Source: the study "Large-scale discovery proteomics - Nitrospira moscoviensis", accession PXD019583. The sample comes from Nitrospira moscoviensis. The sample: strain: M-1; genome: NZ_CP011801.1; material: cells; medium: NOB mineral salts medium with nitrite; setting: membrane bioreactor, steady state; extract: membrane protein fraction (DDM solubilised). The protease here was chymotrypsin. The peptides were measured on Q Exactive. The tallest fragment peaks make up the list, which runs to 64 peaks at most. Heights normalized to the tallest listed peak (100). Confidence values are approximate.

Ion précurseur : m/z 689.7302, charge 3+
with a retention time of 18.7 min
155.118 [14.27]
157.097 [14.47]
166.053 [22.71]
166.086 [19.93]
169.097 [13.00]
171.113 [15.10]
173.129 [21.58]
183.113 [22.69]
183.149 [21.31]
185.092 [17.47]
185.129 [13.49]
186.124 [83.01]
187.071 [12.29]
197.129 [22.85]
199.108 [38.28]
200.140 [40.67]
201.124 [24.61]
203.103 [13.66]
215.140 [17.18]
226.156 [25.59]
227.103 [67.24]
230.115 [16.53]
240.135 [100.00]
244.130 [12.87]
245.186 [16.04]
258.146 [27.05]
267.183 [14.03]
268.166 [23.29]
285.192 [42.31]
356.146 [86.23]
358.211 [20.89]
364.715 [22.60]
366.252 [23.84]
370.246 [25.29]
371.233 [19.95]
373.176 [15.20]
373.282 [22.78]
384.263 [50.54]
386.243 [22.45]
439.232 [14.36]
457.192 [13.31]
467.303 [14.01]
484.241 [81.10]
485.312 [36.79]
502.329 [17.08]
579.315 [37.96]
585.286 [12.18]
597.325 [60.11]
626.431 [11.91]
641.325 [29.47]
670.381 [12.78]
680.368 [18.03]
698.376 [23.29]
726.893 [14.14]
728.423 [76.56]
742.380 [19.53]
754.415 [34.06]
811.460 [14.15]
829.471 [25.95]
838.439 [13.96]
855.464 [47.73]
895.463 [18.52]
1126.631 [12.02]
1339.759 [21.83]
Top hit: VGKVTPKGETQLTPEEKLL, confident
Chemical formula: C92H159N23O30
Explained intensity: 43%
Order not shown by the fragments: V1-G2, P6-L12, P14-E15
Ions assigned: 245.186 -> y2, 373.282 -> y3, 502.329 -> y4, 728.423 -> y6, 364.715 -> y6++, 829.471 -> y7, 157.097 -> b2, 285.192 -> b3, 384.263 -> b4, 485.312 -> b5, 1339.759 -> b13, 670.381 -> b13++, 811.460 -> y7-H2O, 267.183 -> b3-H2O, 268.166 -> b3-NH3, 366.252 -> b4-H2O, 467.303 -> b5-H2O, 356.146 -> internal-PEE, 371.233 -> internal-EKL, 386.243 -> internal-GKVT, 457.192 -> internal-TPEE, 484.241 -> internal-PEEK, 597.325 -> internal-PEEKL, 641.325 -> internal-PKGETQ